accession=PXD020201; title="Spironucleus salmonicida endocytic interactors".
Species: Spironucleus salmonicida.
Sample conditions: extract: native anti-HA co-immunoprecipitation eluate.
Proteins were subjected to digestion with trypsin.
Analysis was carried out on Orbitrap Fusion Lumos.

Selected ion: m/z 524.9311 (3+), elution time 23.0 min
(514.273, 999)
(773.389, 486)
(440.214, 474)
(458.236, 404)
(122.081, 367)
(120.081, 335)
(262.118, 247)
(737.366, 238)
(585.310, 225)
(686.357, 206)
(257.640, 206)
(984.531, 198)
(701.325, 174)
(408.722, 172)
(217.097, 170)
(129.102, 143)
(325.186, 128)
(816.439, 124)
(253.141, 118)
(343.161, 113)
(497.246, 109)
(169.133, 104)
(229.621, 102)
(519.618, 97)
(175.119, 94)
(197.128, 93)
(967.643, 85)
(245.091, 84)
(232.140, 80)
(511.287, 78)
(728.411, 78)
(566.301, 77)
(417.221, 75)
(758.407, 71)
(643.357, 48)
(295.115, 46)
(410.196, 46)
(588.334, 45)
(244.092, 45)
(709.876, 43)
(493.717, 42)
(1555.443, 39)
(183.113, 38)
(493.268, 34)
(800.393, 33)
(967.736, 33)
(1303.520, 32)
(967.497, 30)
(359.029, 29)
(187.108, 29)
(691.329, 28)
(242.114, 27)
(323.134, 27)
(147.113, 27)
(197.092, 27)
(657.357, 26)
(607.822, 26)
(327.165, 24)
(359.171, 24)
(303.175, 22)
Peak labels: y1 at 175.12, y2 at 303.18, y3 at 417.22, y4 at 514.27, y4(2+) at 257.64, y5 at 585.31, y6 at 686.36, y7 at 773.39, b2 at 262.12, b3 at 359.17, b4 at 458.24, b6 at 701.33, b7 at 800.39, y4-NH3 at 497.25, b2-NH3 at 245.09, PV-CO internal at 169.13, VS internal at 187.11, PV internal at 197.13, QD internal at 244.09, PVQ internal at 325.19, VQD internal at 343.16, PVQD internal at 440.21, imm(F) at 120.08
Sequences that fit:
  FNPVQDVSTAPNQR, 0.99
Molecular formula: C67H105N21O23; Calculated mass: 1571.7692 Da; Precursor error: +1.4 ppm; Share of listed intensity explained: 62%; Species: Spironucleus salmonicida